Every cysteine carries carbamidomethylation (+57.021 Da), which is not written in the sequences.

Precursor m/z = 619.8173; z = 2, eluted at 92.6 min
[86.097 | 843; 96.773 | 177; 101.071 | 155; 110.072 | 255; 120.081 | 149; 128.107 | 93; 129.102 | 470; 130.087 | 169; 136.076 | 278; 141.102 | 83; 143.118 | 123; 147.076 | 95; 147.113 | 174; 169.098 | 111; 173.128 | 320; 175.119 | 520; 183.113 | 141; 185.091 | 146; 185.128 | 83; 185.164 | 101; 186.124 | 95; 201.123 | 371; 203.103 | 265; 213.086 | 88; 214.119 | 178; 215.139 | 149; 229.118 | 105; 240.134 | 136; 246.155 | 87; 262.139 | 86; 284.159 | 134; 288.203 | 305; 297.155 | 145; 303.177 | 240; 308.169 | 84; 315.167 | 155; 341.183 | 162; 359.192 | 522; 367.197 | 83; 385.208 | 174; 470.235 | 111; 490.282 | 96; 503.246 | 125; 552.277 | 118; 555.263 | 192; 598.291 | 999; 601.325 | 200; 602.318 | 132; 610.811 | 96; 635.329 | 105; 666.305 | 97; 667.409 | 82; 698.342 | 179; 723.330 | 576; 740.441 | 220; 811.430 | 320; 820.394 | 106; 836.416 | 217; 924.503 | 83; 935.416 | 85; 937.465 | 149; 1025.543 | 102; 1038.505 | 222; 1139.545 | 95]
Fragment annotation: y1+ +K at 147.11; y2+ +N[Deamidated] at 262.14; y3+ +P at 359.19; y5+ +GS at 503.25; y6+ +Y at 666.31; y7+ +G at 723.33; y8+ +I at 836.42; y9+ +T at 937.47; y10+ +T at 1038.51; b2+ +VT at 201.12; y1-H2O+ at 129.10; y1-NH3+ at 130.09; y3-H2O+ at 341.18; b2-H2O+ at 183.11; b3-H2O+ at 284.16; b4-H2O+ at 385.21; a2+ at 173.13; parent-H2O++ at 610.81; L/I immonium at 86.10; Y immonium at 136.08
Peptide call: VTTTIGYGSPN[Deamidated]K
Assignment confidence: confident
Modifications: deamidation on N11
Matched intensity: 42%
Bonds covered: 9 of 11
Order not fixed by the main ion series: V1-T2, G8-S9

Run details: Experimental condition: organism: Synechococcus; treatment: cyanophage infection. Digest: trypsin. Fragmentation: HCD; instrument: Q Exactive.